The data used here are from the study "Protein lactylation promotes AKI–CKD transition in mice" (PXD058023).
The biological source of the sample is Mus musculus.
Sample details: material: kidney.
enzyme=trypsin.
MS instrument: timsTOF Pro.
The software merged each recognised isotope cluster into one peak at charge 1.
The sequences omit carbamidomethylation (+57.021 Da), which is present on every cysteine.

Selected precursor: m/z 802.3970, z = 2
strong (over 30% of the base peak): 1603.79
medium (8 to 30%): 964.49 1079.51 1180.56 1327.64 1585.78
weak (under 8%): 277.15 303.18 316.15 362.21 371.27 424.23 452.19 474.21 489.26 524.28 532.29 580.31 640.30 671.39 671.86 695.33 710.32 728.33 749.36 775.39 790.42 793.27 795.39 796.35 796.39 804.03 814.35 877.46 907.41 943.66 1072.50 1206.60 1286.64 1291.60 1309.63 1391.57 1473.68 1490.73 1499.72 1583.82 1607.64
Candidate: IYFTDSSSK[hydroxyisobutyryl]WQR
Conf.: 0.90
Chemical formula: C73H106N18O23
Monoisotopic mass: 1602.7678 Da
Mass error: +7.2 ppm
Explained intensity: 35%
Cleavages seen: 8 of 11
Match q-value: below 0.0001
Source protein: Adipocyte plasma membrane-associated protein (Apmap, Q9D7N9)
Observed mass: 1602.779 Da
Identified fragments:
303.18,y2
489.26,y3
790.42,y5
877.46,y6
964.49,y7
1079.51,y8
1180.56,y9
1327.64,y10
277.15,b2
424.23,b3
640.30,b5
814.35,b7
1309.63,y10-H2O
1473.68,y11-NH3
796.35,b7-H2O